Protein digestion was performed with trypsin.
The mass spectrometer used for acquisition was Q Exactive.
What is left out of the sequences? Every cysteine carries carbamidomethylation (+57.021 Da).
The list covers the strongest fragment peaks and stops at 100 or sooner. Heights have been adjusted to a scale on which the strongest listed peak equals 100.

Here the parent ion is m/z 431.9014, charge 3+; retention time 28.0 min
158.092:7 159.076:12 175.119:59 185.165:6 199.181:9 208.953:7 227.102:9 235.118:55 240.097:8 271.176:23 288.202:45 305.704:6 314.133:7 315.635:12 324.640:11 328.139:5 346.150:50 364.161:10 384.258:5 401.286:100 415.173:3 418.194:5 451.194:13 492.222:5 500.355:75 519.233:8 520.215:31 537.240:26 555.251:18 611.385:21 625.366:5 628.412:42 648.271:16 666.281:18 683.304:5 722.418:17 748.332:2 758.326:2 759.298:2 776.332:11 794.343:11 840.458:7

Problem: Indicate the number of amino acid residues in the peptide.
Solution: A total of 11 residues.

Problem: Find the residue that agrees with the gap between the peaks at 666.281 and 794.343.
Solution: Gap: 128.062 | Match: glutamine (Q) | Residue mass: 128.059

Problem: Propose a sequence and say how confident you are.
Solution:
* HPESSQQVILR	99%

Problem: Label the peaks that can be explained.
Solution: {"158.092": "y1-NH3", "175.119": "y1", "227.102": "int PE", "235.118": "b2", "271.176": "y2-NH3", "288.202": "y2", "314.133": "int PES", "324.640": "b6-H2O 2+", "346.150": "b3-H2O", "364.161": "b3", "384.258": "y3-NH3", "401.286": "y3", "451.194": "b4", "500.355": "y4", "520.215": "b5-H2O", "611.385": "y5-NH3", "628.412": "y5", "648.271": "b6-H2O", "666.281": "b6", "776.332": "b7-H2O", "794.343": "b7"}

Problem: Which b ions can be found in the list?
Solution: b2, b3, b4, b6 and b7.

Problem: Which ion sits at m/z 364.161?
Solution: The peak at m/z 364.161 is the ion b3, which here means the first 3 residues (HPE), charge 1+.